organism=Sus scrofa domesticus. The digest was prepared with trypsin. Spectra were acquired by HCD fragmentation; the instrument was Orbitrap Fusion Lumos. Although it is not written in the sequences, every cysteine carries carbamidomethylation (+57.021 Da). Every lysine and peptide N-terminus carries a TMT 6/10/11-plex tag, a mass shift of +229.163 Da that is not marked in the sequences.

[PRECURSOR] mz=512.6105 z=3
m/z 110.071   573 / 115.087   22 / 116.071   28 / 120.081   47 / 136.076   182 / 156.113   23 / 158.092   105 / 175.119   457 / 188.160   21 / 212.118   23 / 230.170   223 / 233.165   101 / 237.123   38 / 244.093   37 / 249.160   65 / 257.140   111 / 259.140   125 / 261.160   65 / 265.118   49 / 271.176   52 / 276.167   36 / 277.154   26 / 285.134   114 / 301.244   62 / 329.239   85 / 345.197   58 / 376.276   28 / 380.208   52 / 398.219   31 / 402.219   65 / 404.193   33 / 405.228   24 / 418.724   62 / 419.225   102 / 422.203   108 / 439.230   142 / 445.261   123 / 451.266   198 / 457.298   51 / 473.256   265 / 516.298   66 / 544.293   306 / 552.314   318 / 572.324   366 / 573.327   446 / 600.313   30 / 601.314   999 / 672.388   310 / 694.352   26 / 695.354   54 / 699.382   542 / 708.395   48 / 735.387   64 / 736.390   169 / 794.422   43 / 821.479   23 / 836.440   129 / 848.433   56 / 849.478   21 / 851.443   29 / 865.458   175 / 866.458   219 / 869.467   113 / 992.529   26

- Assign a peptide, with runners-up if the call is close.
  DGAAGVHFIYTR
Confidence: 99%
Not ruled out: nothing close

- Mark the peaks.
  175.12 → y1
276.17 → y2
439.23 → y3
552.31 → y4
699.38 → y5
836.44 → y6
418.72 → y6 2+
992.53 → y8
345.20 → b1
402.22 → b2
473.26 → b3
544.29 → b4
601.31 → b5
419.23 → b7 2+
158.09 → y1-NH3
259.14 → y2-NH3
422.20 → y3-NH3
445.26 → a3
516.30 → a4
233.17 → int(FI-CO)
237.12 → int(YT-CO)
249.16 → int(IY-CO)
257.14 → int(HF-CO)
261.16 → int(FI)
265.12 → int(YT)
277.15 → int(IY)
285.13 → int(HF)
398.22 → int(HFI)
110.07 → imm. H
120.08 → imm. F
136.08 → imm. Y
230.17 → intact tag

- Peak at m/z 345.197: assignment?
  For m/z 345.197, the assignment is b1: the first residue (D), charge 1+.